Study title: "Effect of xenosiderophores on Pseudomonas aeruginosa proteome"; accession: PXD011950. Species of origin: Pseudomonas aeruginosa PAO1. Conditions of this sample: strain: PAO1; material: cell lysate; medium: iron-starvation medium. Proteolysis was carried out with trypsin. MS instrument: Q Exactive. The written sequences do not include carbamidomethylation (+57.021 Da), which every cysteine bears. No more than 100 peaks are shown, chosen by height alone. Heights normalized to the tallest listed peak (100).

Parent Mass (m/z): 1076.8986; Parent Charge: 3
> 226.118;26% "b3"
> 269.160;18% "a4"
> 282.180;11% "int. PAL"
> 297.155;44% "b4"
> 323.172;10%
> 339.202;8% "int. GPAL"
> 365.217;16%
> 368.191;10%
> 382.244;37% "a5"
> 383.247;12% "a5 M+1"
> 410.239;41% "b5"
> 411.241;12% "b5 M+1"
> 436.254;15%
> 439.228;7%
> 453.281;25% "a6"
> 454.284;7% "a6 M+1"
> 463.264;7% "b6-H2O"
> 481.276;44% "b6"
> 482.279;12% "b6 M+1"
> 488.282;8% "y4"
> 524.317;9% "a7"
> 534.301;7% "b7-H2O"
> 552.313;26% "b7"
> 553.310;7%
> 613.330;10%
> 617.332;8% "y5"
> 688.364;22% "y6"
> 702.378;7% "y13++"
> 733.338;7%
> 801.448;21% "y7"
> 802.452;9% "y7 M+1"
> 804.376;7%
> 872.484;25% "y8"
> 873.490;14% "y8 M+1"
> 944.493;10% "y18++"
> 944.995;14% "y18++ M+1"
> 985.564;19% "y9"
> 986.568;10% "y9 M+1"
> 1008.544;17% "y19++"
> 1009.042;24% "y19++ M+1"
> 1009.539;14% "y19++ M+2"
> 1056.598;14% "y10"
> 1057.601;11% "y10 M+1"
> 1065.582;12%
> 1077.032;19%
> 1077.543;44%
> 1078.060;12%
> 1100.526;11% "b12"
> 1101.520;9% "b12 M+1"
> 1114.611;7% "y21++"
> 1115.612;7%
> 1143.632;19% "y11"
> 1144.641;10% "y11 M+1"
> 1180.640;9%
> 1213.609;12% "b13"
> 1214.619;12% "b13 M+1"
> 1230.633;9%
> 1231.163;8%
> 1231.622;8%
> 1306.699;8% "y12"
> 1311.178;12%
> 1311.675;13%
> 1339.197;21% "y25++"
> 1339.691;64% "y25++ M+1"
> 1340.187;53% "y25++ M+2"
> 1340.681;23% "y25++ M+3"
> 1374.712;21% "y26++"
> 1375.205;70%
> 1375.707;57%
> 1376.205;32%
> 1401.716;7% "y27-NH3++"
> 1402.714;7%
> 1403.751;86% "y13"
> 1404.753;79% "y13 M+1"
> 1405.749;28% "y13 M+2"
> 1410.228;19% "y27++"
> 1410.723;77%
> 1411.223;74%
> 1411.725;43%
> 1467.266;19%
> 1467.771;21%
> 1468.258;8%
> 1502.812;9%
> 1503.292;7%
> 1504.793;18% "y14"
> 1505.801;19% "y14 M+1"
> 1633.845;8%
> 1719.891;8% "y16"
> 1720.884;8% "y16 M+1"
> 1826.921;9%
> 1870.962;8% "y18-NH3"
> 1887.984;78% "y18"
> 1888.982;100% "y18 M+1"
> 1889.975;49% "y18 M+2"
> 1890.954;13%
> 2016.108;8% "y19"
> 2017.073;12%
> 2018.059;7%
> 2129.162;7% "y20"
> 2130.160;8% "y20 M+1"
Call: AGPALAAGCTMVLKPASQTPYSALALAELAER
Confidence: 99%
Alternative assignments: none close
Modified residues: only the fixed ones; Calculated monoisotopic mass: 3227.6683 Da; Mass error: +1.8 ppm; Share of listed intensity explained: 66%; Bonds covered: 21 of 31; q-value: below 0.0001; From protein: Glutarate-semialdehyde dehydrogenase (davD, Q9I6M5); Protein positions: 167-198; Precursor neutral mass: 3227.674 Da